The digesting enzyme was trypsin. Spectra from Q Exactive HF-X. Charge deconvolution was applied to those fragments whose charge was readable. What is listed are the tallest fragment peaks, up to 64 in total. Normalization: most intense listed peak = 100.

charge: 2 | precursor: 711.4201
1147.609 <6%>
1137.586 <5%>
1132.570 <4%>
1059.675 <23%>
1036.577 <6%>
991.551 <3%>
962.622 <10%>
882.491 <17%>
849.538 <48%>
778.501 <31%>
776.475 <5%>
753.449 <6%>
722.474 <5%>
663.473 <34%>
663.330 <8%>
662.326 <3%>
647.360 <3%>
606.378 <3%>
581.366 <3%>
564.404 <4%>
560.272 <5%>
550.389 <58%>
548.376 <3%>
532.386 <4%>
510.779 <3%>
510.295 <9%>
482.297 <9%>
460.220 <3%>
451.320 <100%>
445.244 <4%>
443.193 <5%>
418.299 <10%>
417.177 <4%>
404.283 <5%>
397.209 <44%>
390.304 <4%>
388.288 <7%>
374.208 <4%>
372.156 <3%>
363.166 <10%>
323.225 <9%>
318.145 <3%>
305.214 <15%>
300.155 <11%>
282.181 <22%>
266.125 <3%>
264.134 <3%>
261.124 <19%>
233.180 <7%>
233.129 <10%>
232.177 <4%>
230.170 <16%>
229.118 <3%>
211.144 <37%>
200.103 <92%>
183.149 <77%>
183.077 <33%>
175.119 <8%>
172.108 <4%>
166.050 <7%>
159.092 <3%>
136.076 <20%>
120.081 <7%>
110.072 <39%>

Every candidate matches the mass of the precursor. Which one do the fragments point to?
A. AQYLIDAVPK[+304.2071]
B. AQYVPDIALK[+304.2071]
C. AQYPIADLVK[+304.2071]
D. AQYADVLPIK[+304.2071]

C: AQYPIADLVK[+304.2071]. Matched b and y ion counts: 5 for A, 5 for B, 10 for C and 5 for D.

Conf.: almost certain
Matched peaks:
immonium Y	136.076
a2+	172.108
b2-NH3+	183.077
internal PI-CO	183.149
b2+	200.103
internal PI	211.144
internal DL	229.118
internal YP-CO	233.129
internal YP	261.124
internal PIA	282.181
internal IAD	300.155
intact tag	305.214
b3+	363.166
internal YPI	374.208
internal PIAD	397.209
b4-NH3+	443.193
internal YPIA	445.244
y1+	451.320
b4+	460.220
internal PIADL	510.295
y2+	550.389
y3+	663.473
y4+	778.501
y5+	849.538
y6+	962.622
y7+	1059.675